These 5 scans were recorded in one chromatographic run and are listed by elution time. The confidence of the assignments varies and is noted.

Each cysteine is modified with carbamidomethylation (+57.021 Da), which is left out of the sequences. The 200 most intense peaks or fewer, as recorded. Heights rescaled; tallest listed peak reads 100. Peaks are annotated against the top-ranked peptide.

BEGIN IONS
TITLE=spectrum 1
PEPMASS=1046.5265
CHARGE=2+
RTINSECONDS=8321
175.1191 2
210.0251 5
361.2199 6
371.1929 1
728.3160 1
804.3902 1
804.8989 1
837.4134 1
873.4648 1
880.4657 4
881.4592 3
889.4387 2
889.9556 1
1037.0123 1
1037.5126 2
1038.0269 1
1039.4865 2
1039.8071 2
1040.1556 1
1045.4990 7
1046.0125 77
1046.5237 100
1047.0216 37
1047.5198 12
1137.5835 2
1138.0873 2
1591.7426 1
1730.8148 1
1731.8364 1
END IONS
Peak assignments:
y1+	175.1191
y3+	361.2199
y7+	880.4657
y15++	804.3902
y17++	889.4387
b4+	371.1929
p-H2O++	1037.0123
p-NH3++	1037.5126
y15++ isotope	804.8989
Best hit: ALEGIPNVSSGADTRFDSVR as its M+1 isotope (0.90)
Mods: none | Formula: C88H143N27O32 | Theoretical neutral mass: 2090.0392 Da | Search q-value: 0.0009 | Observed mass: 2091.038 Da (M+1 peak)

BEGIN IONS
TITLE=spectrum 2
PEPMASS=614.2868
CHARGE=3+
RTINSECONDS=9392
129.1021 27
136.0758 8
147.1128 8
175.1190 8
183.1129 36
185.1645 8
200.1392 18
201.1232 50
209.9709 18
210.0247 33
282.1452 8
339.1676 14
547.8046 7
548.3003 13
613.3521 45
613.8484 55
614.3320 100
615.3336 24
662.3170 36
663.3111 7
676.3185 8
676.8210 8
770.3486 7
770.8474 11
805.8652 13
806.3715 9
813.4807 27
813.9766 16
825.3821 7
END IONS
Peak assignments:
y1+	147.1128
y6+	662.3170
y7+	825.3821
y11++	676.3185
y13++	770.3486
y14++	805.8652
y1-H2O+	129.1021
b3-H2O+	282.1452
b4-H2O+	339.1676
a2+	201.1232
immonium Y	136.0758
y11++ isotope	676.8210
y13++ isotope	770.8474
y14++ isotope	806.3715
Best hit: EVAGMFLEHYPGMTEK as its M+2 isotope (0.90)
Mods: none | Formula: C82H123N19O25S2 | Theoretical neutral mass: 1837.8379 Da | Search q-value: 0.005 | Observed mass: 1839.839 Da (M+2 peak)

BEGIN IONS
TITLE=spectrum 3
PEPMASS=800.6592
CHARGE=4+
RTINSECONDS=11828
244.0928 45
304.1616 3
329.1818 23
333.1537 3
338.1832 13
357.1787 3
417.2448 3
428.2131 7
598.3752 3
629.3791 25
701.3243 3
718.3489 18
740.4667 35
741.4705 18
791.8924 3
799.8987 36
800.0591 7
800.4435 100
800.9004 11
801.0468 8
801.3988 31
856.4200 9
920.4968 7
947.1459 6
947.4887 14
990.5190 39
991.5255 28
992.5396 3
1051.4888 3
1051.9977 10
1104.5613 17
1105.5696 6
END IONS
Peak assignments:
y5+	629.3791
y7+	920.4968
b4+	357.1787
b20++	1104.5613
a4+	329.1818
Best hit: TPASGKPLLHFLHGNGFCCLAYQPLLMR as its M+1 isotope (0.55) / QVEAEPGYQLQIDLHEQTVTSPNGKVYR (0.15) / TPASGKPLLHFLHGN(deam)GFCCLAYQPLLMR (0.05) / none of these (0.25)
Observed mass: 3198.608 Da (M+1 peak)

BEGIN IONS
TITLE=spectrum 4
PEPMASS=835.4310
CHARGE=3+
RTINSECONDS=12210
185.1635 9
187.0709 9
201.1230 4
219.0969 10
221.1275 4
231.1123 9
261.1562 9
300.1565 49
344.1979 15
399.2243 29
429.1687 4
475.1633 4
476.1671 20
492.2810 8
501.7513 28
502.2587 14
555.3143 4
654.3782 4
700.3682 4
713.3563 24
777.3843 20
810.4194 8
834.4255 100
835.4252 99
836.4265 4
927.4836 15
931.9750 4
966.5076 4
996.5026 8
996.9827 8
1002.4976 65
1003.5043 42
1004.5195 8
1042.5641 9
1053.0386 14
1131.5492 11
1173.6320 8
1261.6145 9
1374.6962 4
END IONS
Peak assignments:
y2+	261.1562
y6+	700.3682
y10+	1173.6320
y14++	810.4194
y17++	931.9750
y18++	996.5026
y19++	1053.0386
b2+	187.0709
b3+	300.1565
b4+	399.2243
y9-NH3+	1042.5641
Best hit: DALVIEGADSPYVNFLVARPDNK as its M+1 isotope (0.90)
Mods: none | Formula: C112H175N29O36 | Theoretical neutral mass: 2502.2755 Da | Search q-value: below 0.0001 | Observed mass: 2503.271 Da (M+1 peak)

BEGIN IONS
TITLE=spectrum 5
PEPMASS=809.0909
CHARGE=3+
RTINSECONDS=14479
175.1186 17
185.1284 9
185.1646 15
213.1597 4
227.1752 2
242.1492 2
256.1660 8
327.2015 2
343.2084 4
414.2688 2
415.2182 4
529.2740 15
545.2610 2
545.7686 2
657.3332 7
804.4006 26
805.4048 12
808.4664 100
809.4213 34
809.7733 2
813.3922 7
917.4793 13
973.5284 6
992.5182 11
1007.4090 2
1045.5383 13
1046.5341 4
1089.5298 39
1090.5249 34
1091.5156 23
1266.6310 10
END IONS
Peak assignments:
y1+	175.1186
y3+	343.2084
y5+	529.2740
y6+	657.3332
y7+	804.4006
y8+	917.4793
y9+	1045.5383
b7+	813.3922
b11+	1266.6310
internal LL	227.1752
internal LQ	242.1492
y7+ isotope	805.4048
y9+ isotope	1046.5341
Best hit: ISAQFHEPGWLLQLFQGEPAR as its M+1 isotope (0.90)
Mods: none | Formula: C113H166N30O30 | Theoretical neutral mass: 2423.2386 Da | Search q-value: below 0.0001 | Observed mass: 2424.251 Da (M+1 peak)

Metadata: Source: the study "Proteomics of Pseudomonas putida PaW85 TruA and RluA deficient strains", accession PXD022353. Biological source: Pseudomonas putida KT2440. For digestion, trypsin was used. The data come from LTQ Orbitrap XL.